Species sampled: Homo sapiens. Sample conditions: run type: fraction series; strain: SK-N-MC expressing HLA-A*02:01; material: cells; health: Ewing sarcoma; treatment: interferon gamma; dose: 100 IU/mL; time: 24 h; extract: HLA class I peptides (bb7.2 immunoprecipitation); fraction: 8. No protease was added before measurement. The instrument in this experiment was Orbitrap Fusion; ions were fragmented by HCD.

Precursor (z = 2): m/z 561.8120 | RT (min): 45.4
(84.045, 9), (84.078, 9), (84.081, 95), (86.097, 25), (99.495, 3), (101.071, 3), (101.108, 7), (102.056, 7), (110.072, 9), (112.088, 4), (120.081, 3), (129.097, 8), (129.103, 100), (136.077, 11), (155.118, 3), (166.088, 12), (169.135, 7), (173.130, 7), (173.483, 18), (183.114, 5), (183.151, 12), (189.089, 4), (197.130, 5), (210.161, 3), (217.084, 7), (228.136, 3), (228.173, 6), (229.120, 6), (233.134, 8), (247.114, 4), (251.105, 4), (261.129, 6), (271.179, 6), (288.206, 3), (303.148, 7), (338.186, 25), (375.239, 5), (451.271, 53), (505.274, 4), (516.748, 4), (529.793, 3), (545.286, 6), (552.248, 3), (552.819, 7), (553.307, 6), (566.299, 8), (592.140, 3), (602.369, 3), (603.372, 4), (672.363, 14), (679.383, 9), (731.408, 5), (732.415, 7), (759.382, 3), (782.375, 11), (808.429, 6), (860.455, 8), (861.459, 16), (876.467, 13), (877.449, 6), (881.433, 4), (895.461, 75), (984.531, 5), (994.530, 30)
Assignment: KVSEIDYRL
How sure: very high
Mods: none
Formula: C50H83N13O16
Theoretical neutral mass: 1121.6081 Da
Matched intensity: 49%
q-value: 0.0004
Source protein: Nebulin (NEB, P20929)
Location: 6508-6516
Organism: Homo sapiens
Observed mass: 1121.609 Da
Stretches of unproven order: R8-L9
Fragment assignments:
(84.045, 9) <imm. E-H2O>, (84.078, 9) <unknown>, (84.081, 95) <imm. K-NH3>, (86.097, 25) <imm. L/I>, (99.495, 3) <unknown>, (101.071, 3) <unknown>, (101.108, 7) <a1>, (102.056, 7) <imm. E>, (110.072, 9) <unknown>, (112.088, 4) <imm. R-NH3>, (120.081, 3) <unknown>, (129.097, 8) <unknown>, (129.103, 100) <unknown>, (136.077, 11) <imm. Y>, (155.118, 3) <unknown>, (166.088, 12) <unknown>, (169.135, 7) <unknown>, (173.130, 7) <unknown>, (173.483, 18) <unknown>, (183.114, 5) <unknown>, (183.151, 12) <unknown>, (189.089, 4) <unknown>, (197.130, 5) <unknown>, (210.161, 3) <b2-H2O>, (217.084, 7) <unknown>, (228.136, 3) <unknown>, (228.173, 6) <b2>, (229.120, 6) <unknown>, (233.134, 8) <unknown>, (247.114, 4) <unknown>, (251.105, 4) <unknown>, (261.129, 6) <unknown>, (271.179, 6) <y2-NH3>, (288.206, 3) <y2>, (303.148, 7) <unknown>, (338.186, 25) <unknown>, (375.239, 5) <unknown>, (451.271, 53) <y3>, (505.274, 4) <unknown>, (516.748, 4) <unknown>, (529.793, 3) <unknown>, (545.286, 6) <unknown>, (552.248, 3) <unknown>, (552.819, 7) <unknown>, (553.307, 6) <p-NH3^2>, (566.299, 8) <y4>, (592.140, 3) <unknown>, (602.369, 3) <unknown>, (603.372, 4) <unknown>, (672.363, 14) <b6>, (679.383, 9) <y5>, (731.408, 5) <unknown>, (732.415, 7) <unknown>, (759.382, 3) <unknown>, (782.375, 11) <unknown>, (808.429, 6) <y6>, (860.455, 8) <unknown>, (861.459, 16) <unknown>, (876.467, 13) <unknown>, (877.449, 6) <y7-H2O>, (881.433, 4) <unknown>, (895.461, 75) <y7>, (984.531, 5) <unknown>, (994.530, 30) <y8>